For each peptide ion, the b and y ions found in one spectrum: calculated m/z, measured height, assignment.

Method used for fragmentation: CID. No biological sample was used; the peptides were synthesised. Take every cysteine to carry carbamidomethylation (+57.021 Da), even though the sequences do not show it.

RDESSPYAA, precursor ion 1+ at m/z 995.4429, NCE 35
401.178 -> 0.410 = b(3)
421.208 -> 0.150 = y(4)
488.210 -> 0.150 = b(4)
508.240 -> 0.020 = y(5)
575.242 -> 0.350 = b(5)
595.272 -> 0.010 = y(6)
672.295 -> 0.070 = b(6)
724.315 -> 0.010 = y(7)
835.358 -> 0.360 = b(7)
839.342 -> 0.020 = y(8)
906.395 -> 1.000 = b(8)

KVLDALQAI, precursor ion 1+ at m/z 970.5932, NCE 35
341.255 -> 0.020 = b(3)
456.282 -> 0.130 = b(4)
527.319 -> 0.090 = b(5)
640.403 -> 0.350 = b(6)
743.430 -> 0.030 = y(7)
768.461 -> 0.560 = b(7)
839.499 -> 1.000 = b(8)
842.498 -> 0.020 = y(8)

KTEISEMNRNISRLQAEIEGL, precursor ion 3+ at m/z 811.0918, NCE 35
318.166 -> 0.010 = y(3)
359.193 -> 0.010 = b(3)
472.277 -> 0.010 = b(4)
602.293 -> 0.010 = b(10)^2+
631.330 -> 0.010 = y(6)
658.835 -> 0.020 = b(11)^2+
688.351 -> 0.030 = b(6)
702.351 -> 0.020 = b(12)^2+
759.388 -> 0.010 = y(7)
780.402 -> 0.030 = b(13)^2+
836.944 -> 0.030 = b(14)^2+
872.472 -> 0.060 = y(8)
900.973 -> 0.080 = b(15)^2+
936.983 -> 0.070 = y(16)^2+
980.499 -> 0.210 = y(17)^2+
1001.013 -> 0.270 = b(17)^2+
1028.573 -> 0.010 = y(9)
1037.042 -> 0.210 = y(18)^2+
1057.555 -> 0.360 = b(18)^2+
1101.563 -> 0.430 = y(19)^2+
1115.605 -> 0.020 = y(10)
1122.076 -> 0.480 = b(19)^2+
1150.587 -> 0.210 = b(20)^2+
1152.087 -> 1.000 = y(20)^2+

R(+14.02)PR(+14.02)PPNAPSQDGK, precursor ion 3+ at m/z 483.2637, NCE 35
204.134 -> 0.130 = y(2)
316.703 -> 0.010 = b(5)^2+
319.161 -> 0.020 = y(3)
373.725 -> 0.010 = b(6)^2+
409.243 -> 0.040 = b(7)^2+
501.286 -> 0.040 = b(9)^2+
565.315 -> 0.080 = b(10)^2+
622.828 -> 1.000 = b(11)^2+
631.305 -> 0.030 = y(6)
651.339 -> 0.150 = b(12)^2+